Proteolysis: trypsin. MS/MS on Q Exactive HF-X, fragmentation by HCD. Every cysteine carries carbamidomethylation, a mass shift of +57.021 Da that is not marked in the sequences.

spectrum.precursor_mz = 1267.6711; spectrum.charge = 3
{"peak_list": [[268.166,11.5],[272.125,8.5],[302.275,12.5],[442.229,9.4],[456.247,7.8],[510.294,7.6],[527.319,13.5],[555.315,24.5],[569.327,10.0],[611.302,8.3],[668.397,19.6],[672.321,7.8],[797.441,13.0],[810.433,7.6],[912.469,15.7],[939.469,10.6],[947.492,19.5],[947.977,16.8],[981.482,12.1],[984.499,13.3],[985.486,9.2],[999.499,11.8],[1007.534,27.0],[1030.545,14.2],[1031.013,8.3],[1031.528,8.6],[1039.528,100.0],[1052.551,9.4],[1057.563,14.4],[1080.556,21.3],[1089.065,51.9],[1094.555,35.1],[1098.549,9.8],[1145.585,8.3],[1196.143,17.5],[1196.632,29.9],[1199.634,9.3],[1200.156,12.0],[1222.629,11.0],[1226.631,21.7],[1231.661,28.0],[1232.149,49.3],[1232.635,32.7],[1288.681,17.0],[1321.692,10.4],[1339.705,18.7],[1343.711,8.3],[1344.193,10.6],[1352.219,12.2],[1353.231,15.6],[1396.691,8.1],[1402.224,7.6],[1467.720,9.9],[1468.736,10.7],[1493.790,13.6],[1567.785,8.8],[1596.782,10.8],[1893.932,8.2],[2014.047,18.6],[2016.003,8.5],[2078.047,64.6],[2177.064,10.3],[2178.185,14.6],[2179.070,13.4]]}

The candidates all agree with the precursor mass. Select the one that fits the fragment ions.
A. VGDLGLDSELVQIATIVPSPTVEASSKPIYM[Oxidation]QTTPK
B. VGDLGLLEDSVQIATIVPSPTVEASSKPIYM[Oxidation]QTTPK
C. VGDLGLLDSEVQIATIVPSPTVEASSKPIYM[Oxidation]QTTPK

VGDLGLLEDSVQIATIVPSPTVEASSKPIYM[Oxidation]QTTPK, option B.

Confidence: 99%
Matched peaks: 1039.528 = y19++ | 2078.047 = y19 | 1089.065 = y20++ | 1094.555 = y9 | 1231.661 = y23++ | 1007.534 = y19-CH4SO++ | 555.315 = b6 | 1226.631 = b12 | 1080.556 = b11-H2O | 668.397 = b7 | 947.492 = y17++ | 1339.705 = b13 | 2014.047 = y19-CH4SO | 1196.143 = y22++ | 912.469 = b9 | 1493.790 = b15-H2O | 527.319 = a6 | 797.441 = b8 | 1352.219 = y25++ | 981.482 = b10-H2O | 999.499 = b10 | 1222.629 = y10 | 1596.782 = y14 | 1321.692 = b13-H2O | 1098.549 = b11 | 442.229 = b5 | 272.125 = b3 | 611.302 = int PSPTVE | 1031.013 = y19-NH3++ | 1145.585 = y21++ | 1343.711 = y25-NH3++ | 1893.932 = y17 | 1396.691 = y12